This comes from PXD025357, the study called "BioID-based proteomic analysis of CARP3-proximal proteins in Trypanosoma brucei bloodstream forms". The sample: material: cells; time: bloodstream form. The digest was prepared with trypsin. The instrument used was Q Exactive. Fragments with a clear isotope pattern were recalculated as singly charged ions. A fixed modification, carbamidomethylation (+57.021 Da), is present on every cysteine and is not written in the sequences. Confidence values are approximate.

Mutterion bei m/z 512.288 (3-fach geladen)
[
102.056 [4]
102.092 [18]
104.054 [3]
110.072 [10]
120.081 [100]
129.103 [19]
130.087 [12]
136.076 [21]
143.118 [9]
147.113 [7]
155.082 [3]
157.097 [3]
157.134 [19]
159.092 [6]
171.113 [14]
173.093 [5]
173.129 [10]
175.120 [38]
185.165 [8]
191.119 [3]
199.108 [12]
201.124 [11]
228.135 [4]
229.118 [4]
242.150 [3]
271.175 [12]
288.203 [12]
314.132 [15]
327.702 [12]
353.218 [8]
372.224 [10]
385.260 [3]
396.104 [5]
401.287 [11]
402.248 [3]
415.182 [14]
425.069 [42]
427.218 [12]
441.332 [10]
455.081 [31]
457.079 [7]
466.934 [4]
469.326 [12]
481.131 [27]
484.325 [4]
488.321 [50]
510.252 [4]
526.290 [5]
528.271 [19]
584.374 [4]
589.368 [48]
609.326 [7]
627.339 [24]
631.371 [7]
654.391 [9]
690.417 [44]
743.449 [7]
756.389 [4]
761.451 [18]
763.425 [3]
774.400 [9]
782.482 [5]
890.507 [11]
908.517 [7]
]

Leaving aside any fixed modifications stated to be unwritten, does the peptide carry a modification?
Modifications to report: none.

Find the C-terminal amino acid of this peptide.
Arginine, symbol R.

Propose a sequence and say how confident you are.
TPTDIVFATTSLLR [firm]

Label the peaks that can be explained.
120.081 = immonium F; 155.082 = int(AT-H2O); 171.113 = a2; 173.093 = int(AT); 173.129 = int(SL-CO); 175.120 = y1; 199.108 = b2; 201.124 = int(SL); 229.118 = int(DI); 271.175 = y2-NH3; 288.203 = y2; 314.132 = int(PTD); 372.224 = y7-H2O++; 401.287 = y3; 415.182 = b4; 427.218 = int(PTDI); 488.321 = y4; 510.252 = b5-H2O; 526.290 = int(PTDIV); 528.271 = b5; 589.368 = y5; 609.326 = b6-H2O; 627.339 = b6; 690.417 = y6; 743.449 = y7-H2O; 756.389 = b7-H2O; 761.451 = y7; 774.400 = b7; 890.507 = y8-H2O; 908.517 = y8

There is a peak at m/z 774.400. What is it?
The ion b7 gives the peak at m/z 774.400; it corresponds to the first 7 residues (TPTDIVF), charge 1+.

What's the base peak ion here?
What appears at m/z 120.081 is immonium F, namely the immonium ion of phenylalanine.

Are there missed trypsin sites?
No.

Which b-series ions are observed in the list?
b2, b4, b5, b6 and b7.